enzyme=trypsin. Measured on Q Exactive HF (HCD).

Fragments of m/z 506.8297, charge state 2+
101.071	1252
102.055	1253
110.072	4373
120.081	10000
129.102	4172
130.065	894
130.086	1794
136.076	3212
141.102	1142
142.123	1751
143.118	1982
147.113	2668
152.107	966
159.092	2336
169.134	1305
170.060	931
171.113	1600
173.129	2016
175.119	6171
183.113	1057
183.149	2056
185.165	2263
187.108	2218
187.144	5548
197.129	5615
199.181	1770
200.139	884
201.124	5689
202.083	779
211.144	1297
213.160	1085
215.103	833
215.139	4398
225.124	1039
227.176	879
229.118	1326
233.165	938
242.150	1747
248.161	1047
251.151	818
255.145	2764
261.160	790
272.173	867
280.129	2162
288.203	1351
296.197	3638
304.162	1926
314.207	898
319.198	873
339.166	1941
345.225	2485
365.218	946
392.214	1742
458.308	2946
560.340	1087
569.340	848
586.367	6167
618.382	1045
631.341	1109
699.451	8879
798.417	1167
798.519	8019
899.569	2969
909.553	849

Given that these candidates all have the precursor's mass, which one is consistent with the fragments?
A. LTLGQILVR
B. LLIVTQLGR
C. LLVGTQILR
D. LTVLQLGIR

Answer: D
Matched b and y ions by option: 4 for A, 4 for B, 4 for C and 10 for D.

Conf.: 99%
Fragment ions:
y6	699.451
y7	798.519
y1	175.119
y5	586.367
b2-H2O	197.129
a2	187.144
b2	215.139
b3-H2O	296.197
y8	899.569
y4	458.308
y3	345.225
y2	288.203
imm. Q	101.071
b3	314.207
y5-NH3	569.340